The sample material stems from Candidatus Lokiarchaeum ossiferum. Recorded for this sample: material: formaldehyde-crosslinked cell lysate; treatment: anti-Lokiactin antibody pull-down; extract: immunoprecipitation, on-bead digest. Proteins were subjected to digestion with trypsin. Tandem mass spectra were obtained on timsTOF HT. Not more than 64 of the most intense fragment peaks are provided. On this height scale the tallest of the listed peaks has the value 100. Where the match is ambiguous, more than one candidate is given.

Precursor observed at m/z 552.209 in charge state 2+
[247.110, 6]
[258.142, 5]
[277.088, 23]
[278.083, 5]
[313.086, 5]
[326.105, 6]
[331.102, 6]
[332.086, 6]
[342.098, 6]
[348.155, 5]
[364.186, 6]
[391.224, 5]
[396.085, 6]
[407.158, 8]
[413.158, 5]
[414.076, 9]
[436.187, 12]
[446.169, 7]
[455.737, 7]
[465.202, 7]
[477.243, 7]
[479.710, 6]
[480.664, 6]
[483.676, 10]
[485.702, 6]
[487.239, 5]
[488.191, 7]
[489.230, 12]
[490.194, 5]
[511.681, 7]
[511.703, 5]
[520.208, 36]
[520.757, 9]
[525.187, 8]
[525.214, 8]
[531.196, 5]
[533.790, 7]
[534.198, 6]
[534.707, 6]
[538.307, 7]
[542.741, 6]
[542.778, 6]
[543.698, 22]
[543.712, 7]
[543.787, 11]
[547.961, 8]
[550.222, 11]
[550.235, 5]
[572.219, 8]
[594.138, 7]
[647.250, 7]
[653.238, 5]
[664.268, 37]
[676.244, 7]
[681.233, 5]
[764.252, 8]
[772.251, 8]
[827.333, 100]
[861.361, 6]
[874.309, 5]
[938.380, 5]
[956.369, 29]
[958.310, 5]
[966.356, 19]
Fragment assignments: y3 +C[Carbamidomethyl]EK at 436.187, y4 +N at 550.235, y5 +N at 664.268, y6 +Y at 827.333, y7 +E at 956.369, b2 +M[Oxidation]E at 277.088, y2-H2O at 258.142, y5-NH3 at 647.250, y7-H2O at 938.380, b4-CH4SO at 490.194, parent-CH4SO^2 at 520.208, parent-NH3^2 at 543.698, int EYN at 407.158
Best candidate: M[Oxidation]EYNNC[Carbamidomethyl]EK
Confidence in the match: 99%
PTMs: oxidation on M1 and carbamidomethylation on C6 | Elemental formula: C43H66N12O18S2 | Theoretical neutral mass: 1102.4059 Da | Share of listed intensity explained: 45% | Order not fixed by the main ion series: C6-K8